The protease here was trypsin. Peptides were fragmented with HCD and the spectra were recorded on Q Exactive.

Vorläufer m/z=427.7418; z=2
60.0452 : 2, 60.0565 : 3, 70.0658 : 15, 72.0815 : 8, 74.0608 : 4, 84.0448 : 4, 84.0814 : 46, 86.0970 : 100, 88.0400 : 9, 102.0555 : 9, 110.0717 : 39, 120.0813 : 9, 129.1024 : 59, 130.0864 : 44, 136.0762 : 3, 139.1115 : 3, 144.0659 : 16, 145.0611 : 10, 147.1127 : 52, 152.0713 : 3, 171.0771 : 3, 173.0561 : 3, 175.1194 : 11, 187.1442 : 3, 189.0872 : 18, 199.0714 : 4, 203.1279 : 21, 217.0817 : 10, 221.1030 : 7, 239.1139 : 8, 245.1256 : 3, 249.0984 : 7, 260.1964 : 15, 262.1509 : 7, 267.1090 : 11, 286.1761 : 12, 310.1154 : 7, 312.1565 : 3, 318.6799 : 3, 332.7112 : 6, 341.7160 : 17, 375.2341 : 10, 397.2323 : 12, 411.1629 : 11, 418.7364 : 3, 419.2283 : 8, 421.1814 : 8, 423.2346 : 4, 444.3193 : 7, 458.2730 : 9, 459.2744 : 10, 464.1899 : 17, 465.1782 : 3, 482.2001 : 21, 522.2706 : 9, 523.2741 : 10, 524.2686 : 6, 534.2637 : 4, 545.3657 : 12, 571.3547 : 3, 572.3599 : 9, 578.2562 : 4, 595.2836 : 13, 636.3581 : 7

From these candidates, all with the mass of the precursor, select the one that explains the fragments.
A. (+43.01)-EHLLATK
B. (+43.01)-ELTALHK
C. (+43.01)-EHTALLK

Candidate C, (+43.01)-EHTALLK. Matches (b and y ions) = 5 for A, 3 for B and 10 for C.

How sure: 85%
Annotation:
86.0970 → imm(L/I)
129.1024 → y1-H2O
147.1127 → y1
84.0814 → imm(K-NH3)
130.0864 → y1-NH3
110.0717 → imm(H)
482.2001 → b4
464.1899 → b4-H2O
341.7160 → y6(2+)
260.1964 → y2
595.2836 → b5
545.3657 → y5
286.1761 → internal TAL
411.1629 → b3
145.0611 → a1
102.0555 → imm(E)
419.2283 → p-NH3(2+)
239.1139 → internal HT
444.3193 → y4
310.1154 → b2
221.1030 → internal HT-H2O
332.7112 → y6-H2O(2+)
423.2346 → internal HTAL
84.0448 → imm(E-H2O)
74.0608 → imm(T)
418.7364 → p-H2O(2+)
173.0561 → b1